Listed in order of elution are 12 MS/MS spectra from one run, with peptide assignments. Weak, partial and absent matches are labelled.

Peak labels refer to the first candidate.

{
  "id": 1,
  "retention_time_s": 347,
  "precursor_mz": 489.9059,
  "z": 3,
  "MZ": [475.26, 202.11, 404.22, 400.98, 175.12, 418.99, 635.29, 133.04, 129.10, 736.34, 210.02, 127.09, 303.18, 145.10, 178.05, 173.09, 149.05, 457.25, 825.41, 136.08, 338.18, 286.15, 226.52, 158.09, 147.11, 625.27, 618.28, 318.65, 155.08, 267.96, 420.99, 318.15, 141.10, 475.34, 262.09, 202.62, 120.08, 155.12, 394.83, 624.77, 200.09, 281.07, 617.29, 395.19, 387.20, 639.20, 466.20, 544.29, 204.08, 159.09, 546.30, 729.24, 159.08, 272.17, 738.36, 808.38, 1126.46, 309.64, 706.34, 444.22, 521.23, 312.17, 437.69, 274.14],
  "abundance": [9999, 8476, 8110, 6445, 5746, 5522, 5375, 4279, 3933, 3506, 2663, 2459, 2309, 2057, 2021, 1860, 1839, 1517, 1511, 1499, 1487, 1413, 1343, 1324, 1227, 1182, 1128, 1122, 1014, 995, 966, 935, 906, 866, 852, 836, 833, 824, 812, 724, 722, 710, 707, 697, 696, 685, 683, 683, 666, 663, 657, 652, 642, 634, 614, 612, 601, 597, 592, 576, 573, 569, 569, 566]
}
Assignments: y1 +R = 175.12, y2 +Q = 303.18, y3 +T = 404.22, y3²⁺ = 202.62, y4 +A = 475.26, y5 +C(cam) = 635.29, y5²⁺ = 318.15, y6 +T = 736.34, y1-NH3 = 158.09, y2-NH3 = 286.15, y3-NH3 = 387.20, y4-H2O = 457.25, y5-H2O = 617.29, y7-H2O²⁺ = 395.19, internal TAT = 274.14, imm. C(cam) = 133.04, y5²⁺ M+1 = 318.65
Putative peptide: RKC(cam)NTATC(cam)ATQR via the M+1 peak
Est. probability: 98%
Calculated mass: 1465.6878 Da
Explained intensity: 42%
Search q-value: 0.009
Protein: Islet amyloid polypeptide (IAPP, P10997)
Organism: Homo sapiens

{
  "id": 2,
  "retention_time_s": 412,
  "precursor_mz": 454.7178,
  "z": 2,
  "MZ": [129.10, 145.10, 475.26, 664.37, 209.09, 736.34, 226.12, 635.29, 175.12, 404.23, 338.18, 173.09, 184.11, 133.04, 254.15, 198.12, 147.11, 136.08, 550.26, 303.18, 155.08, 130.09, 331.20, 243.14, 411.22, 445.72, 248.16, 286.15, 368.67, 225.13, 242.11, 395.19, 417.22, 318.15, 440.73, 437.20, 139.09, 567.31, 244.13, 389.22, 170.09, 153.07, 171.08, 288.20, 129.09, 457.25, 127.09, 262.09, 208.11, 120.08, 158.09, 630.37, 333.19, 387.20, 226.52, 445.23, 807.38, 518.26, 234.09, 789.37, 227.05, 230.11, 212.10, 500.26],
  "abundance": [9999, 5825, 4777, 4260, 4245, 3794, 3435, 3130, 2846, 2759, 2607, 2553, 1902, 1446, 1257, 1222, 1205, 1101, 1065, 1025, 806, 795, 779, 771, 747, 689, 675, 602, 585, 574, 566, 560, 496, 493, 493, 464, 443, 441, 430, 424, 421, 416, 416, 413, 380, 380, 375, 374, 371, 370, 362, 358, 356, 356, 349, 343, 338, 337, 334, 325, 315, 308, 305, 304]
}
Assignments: y1 +R = 175.12, y2 +Q = 303.18, y3 +T = 404.23, y4 +A = 475.26, y5 +C(cam) = 635.29, y5²⁺ = 318.15, y6 +T = 736.34, y6²⁺ = 368.67, y7 +A = 807.38, b2 +TA = 173.09, y1-NH3 = 158.09, y2-NH3 = 286.15, y3-NH3 = 387.20, y4-H2O = 457.25, y7-H2O = 789.37, y7-H2O²⁺ = 395.19, b2-H2O = 155.08, a2 = 145.10, p-H2O²⁺ = 445.72, imm. C(cam) = 133.04
Putative peptide: TATC(cam)ATQR
Est. probability: 99%
Calculated mass: 907.4182 Da
Explained intensity: 42%
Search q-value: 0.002
Protein: Islet amyloid polypeptide (IAPP, P10997)
Organism: Homo sapiens

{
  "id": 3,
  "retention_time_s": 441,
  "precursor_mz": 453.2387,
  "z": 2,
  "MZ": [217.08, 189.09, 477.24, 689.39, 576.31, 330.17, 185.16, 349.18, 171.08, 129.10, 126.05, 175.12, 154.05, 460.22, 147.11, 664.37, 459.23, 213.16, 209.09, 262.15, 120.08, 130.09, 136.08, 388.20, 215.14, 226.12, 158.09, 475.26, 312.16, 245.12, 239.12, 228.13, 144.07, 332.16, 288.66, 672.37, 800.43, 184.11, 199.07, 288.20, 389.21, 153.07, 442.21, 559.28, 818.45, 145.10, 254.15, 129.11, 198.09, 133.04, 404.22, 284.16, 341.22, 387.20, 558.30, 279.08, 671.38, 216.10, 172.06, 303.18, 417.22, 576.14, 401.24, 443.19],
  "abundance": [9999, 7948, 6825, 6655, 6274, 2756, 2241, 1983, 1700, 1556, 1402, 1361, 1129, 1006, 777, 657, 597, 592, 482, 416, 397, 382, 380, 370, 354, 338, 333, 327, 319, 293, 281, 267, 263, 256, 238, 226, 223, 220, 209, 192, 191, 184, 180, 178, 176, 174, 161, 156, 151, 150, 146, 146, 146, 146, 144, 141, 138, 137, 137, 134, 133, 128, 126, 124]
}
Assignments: y1 +R = 175.12, y2 +S = 262.15, y3 +S = 349.18, y4 +Q = 477.24, y4²⁺ = 239.12, y5 +V = 576.31, y5²⁺ = 288.66, y6 +L = 689.39, b2 +SE = 217.08, b3 +L = 330.17, y1-NH3 = 158.09, y2-NH3 = 245.12, y3-NH3 = 332.16, y4-H2O = 459.23, y4-NH3 = 460.22, y5-H2O = 558.30, y5-NH3 = 559.28, y6-H2O = 671.38, y6-NH3 = 672.37, y7-H2O = 800.43, b2-H2O = 199.07, b3-H2O = 312.16, a2 = 189.09, internal LV-CO = 185.16, internal QS-H2O = 198.09, internal LV = 213.16, internal QS = 216.10, internal VQ = 228.13, internal LVQ = 341.22, imm. R = 129.11
Putative peptide: SELVQSSR
Est. probability: 99%
Calculated mass: 904.4614 Da
Explained intensity: 79%
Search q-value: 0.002
Protein: Keratin, type I cytoskeletal 16 (KRT16, P08779)
Organism: Homo sapiens

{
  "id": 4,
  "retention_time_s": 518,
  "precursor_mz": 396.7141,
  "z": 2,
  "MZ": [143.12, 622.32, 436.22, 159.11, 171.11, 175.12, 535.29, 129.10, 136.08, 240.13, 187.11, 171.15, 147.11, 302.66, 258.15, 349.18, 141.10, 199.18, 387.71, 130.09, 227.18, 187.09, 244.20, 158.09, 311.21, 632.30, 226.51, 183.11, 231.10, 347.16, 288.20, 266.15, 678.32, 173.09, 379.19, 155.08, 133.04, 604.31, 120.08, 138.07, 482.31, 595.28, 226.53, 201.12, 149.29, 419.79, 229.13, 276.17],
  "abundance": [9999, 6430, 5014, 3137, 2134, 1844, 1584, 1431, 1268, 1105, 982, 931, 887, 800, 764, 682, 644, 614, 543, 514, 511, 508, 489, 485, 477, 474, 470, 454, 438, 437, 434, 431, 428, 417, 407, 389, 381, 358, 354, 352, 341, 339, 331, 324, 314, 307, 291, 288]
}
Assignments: y1 +R = 175.12, y3 +SS = 349.18, y4 +S = 436.22, y5 +V = 535.29, y6 +S = 622.32, b2 +GL = 171.11, b3 +S = 258.15, y1-NH3 = 158.09, y6-H2O = 604.31, y6-H2O²⁺ = 302.66, b3-H2O = 240.13, a2 = 143.12, p-H2O²⁺ = 387.71, internal SV-CO = 159.11, internal LS-H2O = 183.11, internal SV = 187.11, internal LS = 201.12
Putative peptide: GLSVSSSR
Est. probability: 99%
Calculated mass: 791.4137 Da
Explained intensity: 70%
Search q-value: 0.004
Protein: Keratin, type I cytoskeletal 14 (KRT14, P02533)
Organism: Homo sapiens

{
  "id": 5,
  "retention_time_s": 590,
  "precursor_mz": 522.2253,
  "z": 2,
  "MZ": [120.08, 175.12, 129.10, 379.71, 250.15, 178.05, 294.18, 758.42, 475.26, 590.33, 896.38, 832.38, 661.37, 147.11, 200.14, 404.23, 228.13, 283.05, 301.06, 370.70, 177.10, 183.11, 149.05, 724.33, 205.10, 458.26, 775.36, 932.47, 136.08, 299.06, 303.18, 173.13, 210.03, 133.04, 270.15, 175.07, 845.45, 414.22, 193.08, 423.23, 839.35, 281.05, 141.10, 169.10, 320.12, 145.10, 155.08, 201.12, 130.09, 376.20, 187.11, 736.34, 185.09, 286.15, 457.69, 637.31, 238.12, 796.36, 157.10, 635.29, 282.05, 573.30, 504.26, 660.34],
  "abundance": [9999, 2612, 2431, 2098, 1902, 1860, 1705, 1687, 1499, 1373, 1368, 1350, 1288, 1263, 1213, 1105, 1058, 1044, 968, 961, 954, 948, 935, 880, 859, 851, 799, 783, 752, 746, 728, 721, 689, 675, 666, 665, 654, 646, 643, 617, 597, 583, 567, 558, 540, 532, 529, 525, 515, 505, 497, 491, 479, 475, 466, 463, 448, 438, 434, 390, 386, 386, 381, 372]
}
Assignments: y1 +R = 175.12, y5 = 637.31, y6 +S = 724.33, y7 +D = 839.35, y8 +G = 896.38, b2 +FG = 205.10, b3 +D = 320.12, y4-H2O = 504.26, y5-CH4SO = 573.30, y6-CH4SO = 660.34, y7-CH4SO = 775.36, y8-CH4SO = 832.38, a2 = 177.10, imm. F = 120.08
Putative peptide: FGDSN(deam)TVM(ox)R
Est. probability: 65%

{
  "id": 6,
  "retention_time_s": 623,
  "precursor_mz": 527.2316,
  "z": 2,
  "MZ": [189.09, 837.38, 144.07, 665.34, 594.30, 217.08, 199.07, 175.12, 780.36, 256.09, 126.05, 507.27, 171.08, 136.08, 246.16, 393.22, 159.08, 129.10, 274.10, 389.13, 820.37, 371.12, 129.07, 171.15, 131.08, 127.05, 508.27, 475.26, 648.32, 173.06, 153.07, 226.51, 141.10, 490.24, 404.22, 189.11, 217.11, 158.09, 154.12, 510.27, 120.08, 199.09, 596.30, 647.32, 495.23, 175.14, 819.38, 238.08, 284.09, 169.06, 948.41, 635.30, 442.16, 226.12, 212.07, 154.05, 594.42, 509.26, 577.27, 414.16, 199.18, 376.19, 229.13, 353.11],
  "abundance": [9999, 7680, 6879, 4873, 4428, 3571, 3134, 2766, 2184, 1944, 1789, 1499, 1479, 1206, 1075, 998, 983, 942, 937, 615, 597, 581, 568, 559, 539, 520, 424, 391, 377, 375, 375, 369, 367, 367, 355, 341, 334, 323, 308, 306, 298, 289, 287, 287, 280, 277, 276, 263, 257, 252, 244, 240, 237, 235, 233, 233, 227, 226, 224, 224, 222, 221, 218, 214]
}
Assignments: y1 +R = 175.12, y2 +A = 246.16, y3 +F = 393.22, y4 +N = 507.27, y5 +S = 594.30, y6 +A = 665.34, y7 +D = 780.36, y8 +G = 837.38, b2 +DT = 217.08, b3 +G = 274.10, b4 +D = 389.13, y1-NH3 = 158.09, y2-NH3 = 229.13, y3-NH3 = 376.19, y4-NH3 = 490.24, y5-NH3 = 577.27, y6-H2O = 647.32, y8-NH3 = 820.37, b2-H2O = 199.07, b3-H2O = 256.09, b4-H2O = 371.12, b5-H2O = 442.16, a2 = 189.09, internal TG-CO = 131.08, internal TG = 159.08, internal GD = 173.06, imm. F = 120.08
Putative peptide: DTGDASNFAR
Est. probability: 99%
Calculated mass: 1052.4523 Da
Explained intensity: 69%
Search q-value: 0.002
Protein: Pancreatic triacylglycerol lipase (PNLIP, P16233)
Organism: Homo sapiens

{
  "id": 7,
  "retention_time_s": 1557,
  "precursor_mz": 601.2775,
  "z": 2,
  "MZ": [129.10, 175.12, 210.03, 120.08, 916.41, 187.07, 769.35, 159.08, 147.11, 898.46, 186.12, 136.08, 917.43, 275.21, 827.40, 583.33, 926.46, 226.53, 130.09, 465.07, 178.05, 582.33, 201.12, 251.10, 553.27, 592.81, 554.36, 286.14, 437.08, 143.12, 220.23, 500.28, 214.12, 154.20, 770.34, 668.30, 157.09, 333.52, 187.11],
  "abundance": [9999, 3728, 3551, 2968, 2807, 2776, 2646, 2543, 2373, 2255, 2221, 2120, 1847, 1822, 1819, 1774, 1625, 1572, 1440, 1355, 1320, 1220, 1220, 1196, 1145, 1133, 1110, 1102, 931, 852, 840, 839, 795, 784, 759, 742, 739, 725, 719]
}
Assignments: y1 +R = 175.12, y4 +NYT = 553.27, y5 +D = 668.30, y6 +T = 769.35, y7 +F = 916.41, b2 +DA = 187.07, b3 +V = 286.14, a2 = 159.08, imm. F = 120.08, imm. Y = 136.08
Putative peptide: DAVFTDNYTR
Est. probability: 99%
Calculated mass: 1200.5411 Da
Explained intensity: 32%
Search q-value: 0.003
Protein: VIP peptides (VIP, P01282)
Organism: Homo sapiens

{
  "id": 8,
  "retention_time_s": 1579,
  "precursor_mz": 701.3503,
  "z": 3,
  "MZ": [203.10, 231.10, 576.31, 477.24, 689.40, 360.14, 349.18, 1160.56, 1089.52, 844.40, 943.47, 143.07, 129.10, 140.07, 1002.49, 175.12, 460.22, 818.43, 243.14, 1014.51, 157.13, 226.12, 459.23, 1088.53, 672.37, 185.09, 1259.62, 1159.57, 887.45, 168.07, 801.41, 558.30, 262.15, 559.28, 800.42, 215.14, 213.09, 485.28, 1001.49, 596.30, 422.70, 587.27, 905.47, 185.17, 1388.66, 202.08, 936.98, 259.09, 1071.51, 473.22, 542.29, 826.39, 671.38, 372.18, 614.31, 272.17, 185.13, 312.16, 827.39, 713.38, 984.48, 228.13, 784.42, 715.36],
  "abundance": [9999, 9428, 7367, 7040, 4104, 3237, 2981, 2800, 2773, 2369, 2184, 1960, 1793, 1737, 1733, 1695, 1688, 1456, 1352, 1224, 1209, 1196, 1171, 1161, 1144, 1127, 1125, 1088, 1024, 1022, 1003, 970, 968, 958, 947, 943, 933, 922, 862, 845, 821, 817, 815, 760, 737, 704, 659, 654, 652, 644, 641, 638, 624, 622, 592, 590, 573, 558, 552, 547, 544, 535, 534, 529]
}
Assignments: y1 +R = 175.12, y2 +S = 262.15, y3 +S = 349.18, y4 +Q = 477.24, y5 +V = 576.31, y6 +L = 689.40, y7 +E = 818.43, y8 +S(-h2o) = 887.45, y9 +N = 1001.49, y10 +S = 1088.53, y11 +A = 1159.57, b2 +TE = 231.10, b3 +E = 360.14, b4 +L = 473.22, b5 +N = 587.27, b6 +K = 715.36, b7 +E = 844.40, b7²⁺ = 422.70, b8 +V = 943.47, b9 +A = 1014.51, y4-H2O = 459.23, y4-NH3 = 460.22, y5-H2O = 558.30, y5-NH3 = 559.28, y6-H2O = 671.38, y6-NH3 = 672.37, y7-H2O = 800.42, y7-NH3 = 801.41, y9-NH3 = 984.48, y10-NH3 = 1071.51, b2-H2O = 213.09, b7-H2O = 826.39, b7-NH3 = 827.39, a2 = 203.10, internal SN = 202.08, internal LN = 228.13, internal NK = 243.14, internal EE = 259.09, internal S(-h2o)EL = 312.16
Putative peptide: TEELNKEVASNS(-h2o)ELVQSSR
Est. probability: 50%
Runners-up: TEELNKEVAS(-h2o)NSELVQSSR [35%]
Protein: Keratin, type I cytoskeletal 16 (KRT16, P08779)
Organism: Homo sapiens

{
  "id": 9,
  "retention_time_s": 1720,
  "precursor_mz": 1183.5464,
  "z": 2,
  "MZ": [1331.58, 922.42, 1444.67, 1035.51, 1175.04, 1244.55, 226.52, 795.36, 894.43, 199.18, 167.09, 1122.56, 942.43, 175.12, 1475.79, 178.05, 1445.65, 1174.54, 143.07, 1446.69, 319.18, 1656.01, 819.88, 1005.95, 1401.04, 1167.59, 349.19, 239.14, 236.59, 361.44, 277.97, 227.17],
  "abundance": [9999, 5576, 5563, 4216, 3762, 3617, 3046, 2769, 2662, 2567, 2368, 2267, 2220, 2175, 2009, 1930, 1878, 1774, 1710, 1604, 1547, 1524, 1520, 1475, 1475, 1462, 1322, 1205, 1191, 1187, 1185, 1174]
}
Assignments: none made
Putative peptide: none found

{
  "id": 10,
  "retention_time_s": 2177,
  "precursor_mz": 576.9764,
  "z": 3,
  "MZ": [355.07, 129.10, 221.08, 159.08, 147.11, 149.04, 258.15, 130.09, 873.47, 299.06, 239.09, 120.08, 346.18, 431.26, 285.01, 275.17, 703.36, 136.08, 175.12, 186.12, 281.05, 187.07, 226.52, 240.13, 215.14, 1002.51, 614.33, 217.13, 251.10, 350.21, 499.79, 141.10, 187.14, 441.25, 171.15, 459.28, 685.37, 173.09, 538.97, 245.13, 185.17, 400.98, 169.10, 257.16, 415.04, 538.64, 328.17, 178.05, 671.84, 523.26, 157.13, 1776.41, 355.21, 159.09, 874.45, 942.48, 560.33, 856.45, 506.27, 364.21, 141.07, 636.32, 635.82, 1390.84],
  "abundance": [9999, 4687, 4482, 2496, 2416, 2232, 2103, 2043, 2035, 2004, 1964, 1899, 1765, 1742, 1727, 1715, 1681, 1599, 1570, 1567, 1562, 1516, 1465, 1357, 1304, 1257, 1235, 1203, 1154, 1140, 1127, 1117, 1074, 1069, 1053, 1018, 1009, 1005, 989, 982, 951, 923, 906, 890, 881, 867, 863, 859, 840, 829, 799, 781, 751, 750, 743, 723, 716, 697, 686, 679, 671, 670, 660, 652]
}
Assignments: y1 +K = 147.11, y2 +Q = 275.17, y6 = 703.36, y8 +GL = 873.47, y9 +E = 1002.51, y14³⁺ = 538.64, b2 +DA = 187.07, b5 +K(cam)NK = 614.33, b6²⁺ +L = 364.21, b7 +E = 856.45, b11²⁺ = 635.82, y1-H2O = 129.10, y1-NH3 = 130.09, y2-H2O = 257.16, y2-NH3 = 258.15, b6-H2O²⁺ = 355.21, a2 = 159.08, y14³⁺ M+1 = 538.97, b11²⁺ M+1 = 636.32
Putative peptide: DAK(cam)NKLEGLEDALQK
Est. probability: 35%
Runners-up: DAKNK(cam)LEGLEDALQK [35%]

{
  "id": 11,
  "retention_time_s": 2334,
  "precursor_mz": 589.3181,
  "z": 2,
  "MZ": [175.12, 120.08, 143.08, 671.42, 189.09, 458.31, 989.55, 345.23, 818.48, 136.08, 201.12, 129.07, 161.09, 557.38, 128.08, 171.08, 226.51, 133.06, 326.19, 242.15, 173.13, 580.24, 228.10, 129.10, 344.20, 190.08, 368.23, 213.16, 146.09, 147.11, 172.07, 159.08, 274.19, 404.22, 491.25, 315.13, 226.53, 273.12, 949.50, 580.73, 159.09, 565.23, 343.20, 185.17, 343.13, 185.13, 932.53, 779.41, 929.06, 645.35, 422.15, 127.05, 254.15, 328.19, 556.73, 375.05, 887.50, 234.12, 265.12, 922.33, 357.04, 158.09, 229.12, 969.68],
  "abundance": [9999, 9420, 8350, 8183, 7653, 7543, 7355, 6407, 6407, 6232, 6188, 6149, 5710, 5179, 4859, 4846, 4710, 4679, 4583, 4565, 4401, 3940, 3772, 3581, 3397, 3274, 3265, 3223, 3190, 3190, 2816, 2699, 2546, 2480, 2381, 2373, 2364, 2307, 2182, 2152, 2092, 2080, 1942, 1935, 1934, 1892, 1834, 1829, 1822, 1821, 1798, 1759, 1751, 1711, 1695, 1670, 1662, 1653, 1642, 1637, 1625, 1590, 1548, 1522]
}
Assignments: y1 +R = 175.12, y2 +V = 274.19, y3 +A = 345.23, y4 +L = 458.31, y5 +V = 557.38, y6 +N = 671.42, y7 +F = 818.48, y8 +N = 932.53, y9 +G = 989.55, b2 +ST = 189.09, y1-NH3 = 158.09, y3-NH3 = 328.19, b2-H2O = 171.08, b3-H2O = 228.10, b4-NH3 = 343.13, a2 = 161.09, internal TGN = 273.12, imm. F = 120.08
Putative peptide: STGNFNVLAVR
Est. probability: 99%
Calculated mass: 1176.6251 Da
Explained intensity: 41%
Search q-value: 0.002
Protein: Translocating chain-associated membrane protein 1 (TRAM1, Q15629)
Organism: Homo sapiens

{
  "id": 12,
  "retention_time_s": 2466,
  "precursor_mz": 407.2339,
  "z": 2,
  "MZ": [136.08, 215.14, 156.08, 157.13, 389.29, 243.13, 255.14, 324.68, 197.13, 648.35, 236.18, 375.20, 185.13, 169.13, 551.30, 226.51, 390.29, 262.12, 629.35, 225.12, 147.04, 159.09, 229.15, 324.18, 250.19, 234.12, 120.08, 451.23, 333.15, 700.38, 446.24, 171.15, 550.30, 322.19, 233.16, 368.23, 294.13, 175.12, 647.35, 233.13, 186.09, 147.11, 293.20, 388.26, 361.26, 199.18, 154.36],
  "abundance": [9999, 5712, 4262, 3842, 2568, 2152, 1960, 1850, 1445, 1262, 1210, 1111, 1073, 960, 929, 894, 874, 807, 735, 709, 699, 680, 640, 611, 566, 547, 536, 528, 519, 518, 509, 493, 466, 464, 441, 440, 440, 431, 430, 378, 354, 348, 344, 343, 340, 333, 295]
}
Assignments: y1 +H = 156.08, y2 +V = 255.14, y3 +L = 368.23, y5 +NF = 629.35, y6 +A = 700.38, b2 +LA = 185.13, b4 +NF = 446.24, a2 = 157.13, internal ANF = 333.15, internal NFL = 375.20, imm. F = 120.08
Putative peptide: LANFLVH
Est. probability: 95%
Calculated mass: 812.4545 Da
Explained intensity: 27%
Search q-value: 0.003
Protein: Islet amyloid polypeptide (IAPP, P10997)
Organism: Homo sapiens

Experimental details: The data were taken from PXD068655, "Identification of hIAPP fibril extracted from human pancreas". Organism of origin: Homo sapiens. Digestion of the proteins employed trypsin. Spectra were recorded on Q Exactive using HCD fragmentation.